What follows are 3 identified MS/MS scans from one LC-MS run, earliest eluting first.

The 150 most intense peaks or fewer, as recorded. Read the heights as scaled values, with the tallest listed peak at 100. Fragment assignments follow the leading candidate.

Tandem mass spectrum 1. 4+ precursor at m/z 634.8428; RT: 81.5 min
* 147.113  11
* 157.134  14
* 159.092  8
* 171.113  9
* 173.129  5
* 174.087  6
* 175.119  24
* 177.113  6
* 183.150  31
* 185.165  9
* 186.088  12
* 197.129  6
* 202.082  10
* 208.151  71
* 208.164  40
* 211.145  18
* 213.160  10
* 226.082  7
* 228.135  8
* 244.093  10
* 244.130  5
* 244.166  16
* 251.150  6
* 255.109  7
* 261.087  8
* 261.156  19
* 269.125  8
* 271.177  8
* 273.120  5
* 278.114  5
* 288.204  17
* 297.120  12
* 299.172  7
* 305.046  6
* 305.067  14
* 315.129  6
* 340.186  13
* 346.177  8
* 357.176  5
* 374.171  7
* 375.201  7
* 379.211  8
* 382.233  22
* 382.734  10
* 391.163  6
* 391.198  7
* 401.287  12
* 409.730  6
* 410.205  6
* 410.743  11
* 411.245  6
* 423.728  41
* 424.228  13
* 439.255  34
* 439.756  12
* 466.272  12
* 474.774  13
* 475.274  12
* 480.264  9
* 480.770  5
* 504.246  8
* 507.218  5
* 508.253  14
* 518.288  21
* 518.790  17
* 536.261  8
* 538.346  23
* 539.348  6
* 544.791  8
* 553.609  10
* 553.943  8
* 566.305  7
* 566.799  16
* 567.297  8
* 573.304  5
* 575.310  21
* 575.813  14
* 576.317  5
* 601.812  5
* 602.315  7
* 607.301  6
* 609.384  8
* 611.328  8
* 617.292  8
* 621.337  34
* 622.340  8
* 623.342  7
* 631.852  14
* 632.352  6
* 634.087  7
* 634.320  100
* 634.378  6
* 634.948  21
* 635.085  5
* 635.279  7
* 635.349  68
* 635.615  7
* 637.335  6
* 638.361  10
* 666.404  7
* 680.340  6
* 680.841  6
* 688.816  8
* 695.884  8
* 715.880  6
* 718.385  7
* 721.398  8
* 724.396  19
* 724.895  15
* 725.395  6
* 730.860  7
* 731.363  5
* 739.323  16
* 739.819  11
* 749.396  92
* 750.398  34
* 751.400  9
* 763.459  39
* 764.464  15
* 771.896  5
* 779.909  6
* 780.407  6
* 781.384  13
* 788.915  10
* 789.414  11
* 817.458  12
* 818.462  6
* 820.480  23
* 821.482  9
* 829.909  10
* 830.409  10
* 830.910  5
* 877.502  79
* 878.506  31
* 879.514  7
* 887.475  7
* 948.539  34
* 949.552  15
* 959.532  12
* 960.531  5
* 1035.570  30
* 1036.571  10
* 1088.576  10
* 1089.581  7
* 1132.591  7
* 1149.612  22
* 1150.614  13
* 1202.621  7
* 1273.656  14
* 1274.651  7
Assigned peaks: 174.087 -> internal NS-CO; 175.119 -> y1; 183.150 -> internal PL-CO; 186.088 -> internal GGA; 202.082 -> internal NS; 211.145 -> internal PL; 226.082 -> internal EGG-H2O; 228.135 -> internal LN; 244.093 -> internal EGG; 251.150 -> internal LH; 255.109 -> internal NSA-H2O; 269.125 -> internal GGPG; 271.177 -> y2-NH3; 273.120 -> internal NSA; 288.204 -> y2; 299.172 -> internal ALN; 315.129 -> internal EGGA; 340.186 -> internal PLE; 357.176 -> internal LEGG; 375.201 -> b7²⁺; 379.211 -> internal HLQ; 382.233 -> y7²⁺; 382.734 -> y7²⁺ iso1; 401.287 -> y3; 410.743 -> y8²⁺; 411.245 -> y8²⁺ iso1; 423.728 -> b8²⁺; 424.228 -> b8²⁺ iso1; 439.255 -> y9²⁺; 439.756 -> y9²⁺ iso1; 474.774 -> y10²⁺; 475.274 -> y10²⁺ iso1; 508.253 -> b5; 518.288 -> y11²⁺; 518.790 -> y11²⁺ iso1; 538.346 -> y4; 539.348 -> y4 iso1; 544.791 -> b10²⁺; 566.305 -> y12-H2O²⁺; 566.799 -> y12-NH3²⁺; 567.297 -> y12-NH3²⁺ iso1; 573.304 -> b11²⁺; 575.310 -> y12²⁺; 575.813 -> y12²⁺ iso1; 576.317 -> y12²⁺ iso2; 601.812 -> b12²⁺; 602.315 -> b12²⁺ iso1; 609.384 -> y5; 621.337 -> b6; 622.340 -> b6 iso1; 631.852 -> y13²⁺; 632.352 -> y13²⁺ iso1; 637.335 -> b13²⁺; 666.404 -> y6; 695.884 -> y15²⁺; 715.880 -> y16-NH3²⁺; 721.398 -> a7; 724.396 -> y16²⁺; 724.895 -> y16²⁺ iso1; 725.395 -> y16²⁺ iso2; 749.396 -> b7; 750.398 -> b7 iso1; 751.400 -> b7 iso2; 763.459 -> y7; 764.464 -> y7 iso1; 779.909 -> y17-H2O²⁺; 780.407 -> y17-NH3²⁺; 788.915 -> y17²⁺; 789.414 -> y17²⁺ iso1; 820.480 -> y8; 821.482 -> y8 iso1; 877.502 -> y9; 878.506 -> y9 iso1; 879.514 -> y9 iso2; 948.539 -> y10; 959.532 -> b9; 960.531 -> b9 iso1; 1035.570 -> y11; 1036.571 -> y11 iso1; 1088.576 -> b10; 1089.581 -> b10 iso1; 1132.591 -> y12-NH3; 1149.612 -> y12; 1150.614 -> y12 iso1; 1202.621 -> b12; 1273.656 -> b13; 1274.651 -> b13 iso1
Proposed sequence: GAELHLQPLEGGALNSAGGPGAHILR as its M+1 isotope [0.99]
Modified residues: none
Molecular formula: C110H179N35O34
Calculated monoisotopic mass: 2534.3354 Da
Explained intensity: 62%

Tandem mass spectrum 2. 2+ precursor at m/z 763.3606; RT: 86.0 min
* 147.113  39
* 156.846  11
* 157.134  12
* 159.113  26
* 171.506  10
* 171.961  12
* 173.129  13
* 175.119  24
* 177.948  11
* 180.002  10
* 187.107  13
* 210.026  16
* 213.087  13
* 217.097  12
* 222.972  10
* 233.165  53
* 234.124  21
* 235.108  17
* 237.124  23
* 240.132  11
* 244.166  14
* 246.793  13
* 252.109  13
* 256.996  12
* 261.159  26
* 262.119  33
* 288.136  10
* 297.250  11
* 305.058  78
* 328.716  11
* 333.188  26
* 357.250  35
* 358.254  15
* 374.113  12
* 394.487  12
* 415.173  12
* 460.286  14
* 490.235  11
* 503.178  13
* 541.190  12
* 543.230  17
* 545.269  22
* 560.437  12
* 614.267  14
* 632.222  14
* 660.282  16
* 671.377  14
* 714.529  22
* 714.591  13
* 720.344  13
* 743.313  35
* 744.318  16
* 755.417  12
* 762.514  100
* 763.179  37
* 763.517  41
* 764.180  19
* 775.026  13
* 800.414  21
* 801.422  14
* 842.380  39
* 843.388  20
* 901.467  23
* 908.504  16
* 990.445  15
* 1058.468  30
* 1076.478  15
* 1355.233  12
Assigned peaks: 237.124 -> y2; 252.109 -> b2; 415.173 -> b3; 543.230 -> b4; 614.267 -> b5; 743.313 -> b6; 744.318 -> b6 iso1; 842.380 -> b7; 843.388 -> b7 iso1; 1058.468 -> b9-H2O; 1076.478 -> b9
Proposed sequence: NHYQAEVFSVNFA [0.99]
Modified residues: none
Molecular formula: C70H96N18O21
Calculated monoisotopic mass: 1524.6997 Da
Explained intensity: 17%

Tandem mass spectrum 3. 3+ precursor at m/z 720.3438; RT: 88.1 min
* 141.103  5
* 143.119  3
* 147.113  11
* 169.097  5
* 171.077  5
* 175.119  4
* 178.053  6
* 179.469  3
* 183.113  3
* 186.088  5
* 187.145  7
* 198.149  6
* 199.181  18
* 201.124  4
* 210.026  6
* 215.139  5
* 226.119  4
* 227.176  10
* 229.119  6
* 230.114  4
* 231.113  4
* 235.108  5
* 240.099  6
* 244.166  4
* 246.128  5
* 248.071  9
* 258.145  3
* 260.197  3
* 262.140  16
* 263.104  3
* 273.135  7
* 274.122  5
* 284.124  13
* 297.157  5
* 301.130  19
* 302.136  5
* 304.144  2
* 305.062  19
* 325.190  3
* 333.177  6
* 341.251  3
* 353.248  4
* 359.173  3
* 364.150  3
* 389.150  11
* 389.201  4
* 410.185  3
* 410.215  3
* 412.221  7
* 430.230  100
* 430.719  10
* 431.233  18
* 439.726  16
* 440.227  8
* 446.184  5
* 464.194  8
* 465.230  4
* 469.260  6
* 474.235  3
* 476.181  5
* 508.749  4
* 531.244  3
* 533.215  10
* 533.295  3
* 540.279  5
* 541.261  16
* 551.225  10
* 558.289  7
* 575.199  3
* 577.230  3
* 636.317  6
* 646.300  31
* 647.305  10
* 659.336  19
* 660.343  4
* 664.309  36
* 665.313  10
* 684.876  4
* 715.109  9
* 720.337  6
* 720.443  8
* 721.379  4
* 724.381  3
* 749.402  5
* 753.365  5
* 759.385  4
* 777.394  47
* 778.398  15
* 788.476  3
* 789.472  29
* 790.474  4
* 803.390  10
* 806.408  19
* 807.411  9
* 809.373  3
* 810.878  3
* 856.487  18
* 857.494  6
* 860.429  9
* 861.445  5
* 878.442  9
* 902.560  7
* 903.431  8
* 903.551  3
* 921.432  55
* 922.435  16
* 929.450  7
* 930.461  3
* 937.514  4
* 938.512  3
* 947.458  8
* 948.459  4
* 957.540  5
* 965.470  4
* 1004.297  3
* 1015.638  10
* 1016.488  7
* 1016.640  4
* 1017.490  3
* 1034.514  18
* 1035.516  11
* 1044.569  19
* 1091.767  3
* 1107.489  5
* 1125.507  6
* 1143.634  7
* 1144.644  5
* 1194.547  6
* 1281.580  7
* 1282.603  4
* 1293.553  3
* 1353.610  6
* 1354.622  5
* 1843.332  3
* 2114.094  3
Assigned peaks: 141.103 -> internal PA-CO; 147.113 -> y1; 169.097 -> internal PA; 183.113 -> internal SI-H2O; 187.145 -> internal IT-CO; 199.181 -> internal II-CO; 201.124 -> internal SI; 215.139 -> internal IT; 226.119 -> internal QP; 227.176 -> internal II; 229.119 -> internal LD; 230.114 -> internal TQ; 235.108 -> internal DF-CO; 246.128 -> internal C(+57.02)L-CO; 248.071 -> internal SC(+57.02); 262.140 -> y2; 263.104 -> internal DF; 273.135 -> a2; 274.122 -> internal C(+57.02)L; 284.124 -> internal PAD; 297.157 -> internal QPA; 301.130 -> b2; 302.136 -> b2 iso1; 333.177 -> y3; 364.150 -> internal DFT; 389.150 -> internal C(+57.02)LD; 389.201 -> b6²⁺; 412.221 -> y4-H2O; 430.230 -> y4; 430.719 -> b7-H2O²⁺; 431.233 -> y4 iso1; 439.726 -> b7²⁺; 440.227 -> b7²⁺ iso1; 446.184 -> b3-H2O; 464.194 -> b3; 474.235 -> b8-H2O²⁺; 476.181 -> internal SC(+57.02)LD; 533.215 -> b4-H2O; 540.279 -> y5-H2O; 541.261 -> y5-NH3; 551.225 -> b4; 558.289 -> y5; 636.317 -> a5; 646.300 -> b5-H2O; 647.305 -> b5-H2O iso1; 659.336 -> y6; 660.343 -> y6 iso1; 664.309 -> b5; 665.313 -> b5 iso1; 749.402 -> a6; 759.385 -> b6-H2O; 777.394 -> b6; 778.398 -> b6 iso1; 806.408 -> y7; 807.411 -> y7 iso1; 860.429 -> b7-H2O; 878.442 -> b7; 921.432 -> y8; 922.435 -> y8 iso1; 947.458 -> b8-H2O; 948.459 -> b8-H2O iso1; 965.470 -> b8; 1034.514 -> y9; 1035.516 -> y9 iso1; 1107.489 -> b9-H2O; 1125.507 -> b9; 1194.547 -> y10; 1281.580 -> y11; 1353.610 -> b11; 1354.622 -> b11 iso1
Proposed sequence: HYYSIITSC(+57.02)LDFTQPADK [0.99]
Modified residues: carbamidomethylation on C9
Molecular formula: C97H143N23O31S
Calculated monoisotopic mass: 2158.0041 Da
Explained intensity: 69%

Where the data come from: The sample under study is from Mus musculus. 5 µL CSF digested with LysC/trypsin in ammonium bicarbonate with deoxycholate, reduced and alkylated, STAGE-tip C18 desalting; EASY-nLC 1000, 120 min gradient, Q Exactive HF, DDA and DIA; label-free quantification. Sample details: material: cerebrospinal fluid. For digestion, trypsin was used. Which instrument and fragmentation? Q Exactive HF and HCD.